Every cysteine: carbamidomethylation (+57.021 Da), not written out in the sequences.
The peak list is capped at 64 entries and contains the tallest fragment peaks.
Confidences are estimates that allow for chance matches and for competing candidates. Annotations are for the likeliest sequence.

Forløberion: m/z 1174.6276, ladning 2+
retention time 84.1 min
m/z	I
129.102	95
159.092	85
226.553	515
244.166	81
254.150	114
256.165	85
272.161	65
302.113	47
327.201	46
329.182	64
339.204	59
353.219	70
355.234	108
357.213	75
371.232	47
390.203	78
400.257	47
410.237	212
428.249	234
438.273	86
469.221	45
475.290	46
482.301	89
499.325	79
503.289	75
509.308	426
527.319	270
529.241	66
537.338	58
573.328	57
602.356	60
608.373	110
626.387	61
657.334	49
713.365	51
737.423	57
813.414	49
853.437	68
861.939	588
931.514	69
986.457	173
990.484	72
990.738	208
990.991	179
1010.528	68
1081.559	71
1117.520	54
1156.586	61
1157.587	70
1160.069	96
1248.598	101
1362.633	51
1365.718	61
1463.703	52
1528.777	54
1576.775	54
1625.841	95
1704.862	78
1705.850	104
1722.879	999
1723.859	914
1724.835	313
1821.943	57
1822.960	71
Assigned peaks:
m/z 129.102: y1-18
m/z 244.166: a3
m/z 254.150: b3-18
m/z 256.165: internal VGV
m/z 272.161: b3
m/z 329.182: internal NTI
m/z 353.219: b4-18
m/z 355.234: internal VGVV
m/z 357.213: internal TVGV
m/z 371.232: b4
m/z 400.257: a5
m/z 410.237: b5-18
m/z 428.249: b5
m/z 475.290: y4
m/z 499.325: a6
m/z 509.308: b6-18
m/z 527.319: b6
m/z 529.241: internal PPYGN
m/z 608.373: b7-18
m/z 626.387: b7
m/z 737.423: y6
m/z 813.414: y15^2
m/z 853.437: y16-17^2
m/z 861.939: y16^2
m/z 1010.528: y9
m/z 1081.559: y10
m/z 1365.718: y13
m/z 1528.777: y14
m/z 1625.841: y15
m/z 1704.862: y16-18
m/z 1705.850: y16-17
m/z 1722.879: y16
m/z 1821.943: y17
m/z 1822.960: y17 iso1
First choice: VATVGVVPPYGNLASADYVNTIK
Certainty: 0.99
PTMs: none
Chemical formula: C107H170N26O33
Mass error: -0.7 ppm
Share of listed intensity explained: 55%
Bond coverage: 12 of 22
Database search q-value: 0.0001
From protein: 5'-nucleotidase/2',3'-cyclic phosphodiesterase-like hydrolase (Ferpe_1001, H9UC67)
Location: 163-185
Precursor neutral mass: 2347.241 Da

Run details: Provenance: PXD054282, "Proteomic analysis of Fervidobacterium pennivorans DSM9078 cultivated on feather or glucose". The sample under study is from Fervidobacterium pennivorans DSM 9078. Recorded for this sample: strain: DSM 9078; genome: CP003260. Peptides were generated by digestion with trypsin. Recorded on Orbitrap Exploris 480.